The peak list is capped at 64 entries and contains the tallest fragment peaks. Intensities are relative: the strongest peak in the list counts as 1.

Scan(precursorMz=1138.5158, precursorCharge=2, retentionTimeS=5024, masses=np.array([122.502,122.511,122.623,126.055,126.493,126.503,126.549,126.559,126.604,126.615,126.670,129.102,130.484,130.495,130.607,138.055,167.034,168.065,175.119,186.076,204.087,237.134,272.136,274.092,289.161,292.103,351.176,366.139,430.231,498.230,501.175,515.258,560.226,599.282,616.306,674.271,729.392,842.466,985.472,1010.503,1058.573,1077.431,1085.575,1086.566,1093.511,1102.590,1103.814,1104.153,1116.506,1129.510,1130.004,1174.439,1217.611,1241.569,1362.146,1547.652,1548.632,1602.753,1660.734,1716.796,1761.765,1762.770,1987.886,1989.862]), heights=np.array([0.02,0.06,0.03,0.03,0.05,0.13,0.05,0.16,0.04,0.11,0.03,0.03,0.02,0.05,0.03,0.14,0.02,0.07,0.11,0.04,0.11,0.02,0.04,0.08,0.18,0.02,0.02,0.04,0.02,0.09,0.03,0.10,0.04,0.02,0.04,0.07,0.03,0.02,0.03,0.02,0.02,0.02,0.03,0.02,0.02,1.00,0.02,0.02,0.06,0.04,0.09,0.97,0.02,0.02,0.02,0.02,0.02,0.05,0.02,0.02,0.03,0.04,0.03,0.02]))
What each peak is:
175.119: y1
289.161: y2
515.258: y4
616.306: y5
729.392: y6
842.466: y7
1102.590: y9
1217.611: y10
1602.753: y13
1716.796: y14
985.472: y16 2+
560.226: b4
674.271: b5
1174.439: b9
1547.652: b12
1660.734: b13
1761.765: b14
1987.886: b16
272.136: y2-NH3
498.230: y4-NH3
599.282: y5-NH3
1085.575: y9-NH3
1129.510: p-H2O 2+
1130.004: p-NH3 2+
501.175: PC(cam)QD internal
1762.770: b14 M+1
Candidate: C(pyrocam)YPRNPC(cam)QDPYILTPENR
Probability correct: 70%

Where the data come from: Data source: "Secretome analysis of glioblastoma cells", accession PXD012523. Taxonomy: Homo sapiens. Sample details: strain: LN308 glioblastoma cell line; material: conditioned medium (secretome); medium: serum-free DMEM; extract: ethanol-precipitated proteins, tryptic digest. Proteolysis: trypsin. Instrument: Q Exactive; fragmentation: HCD.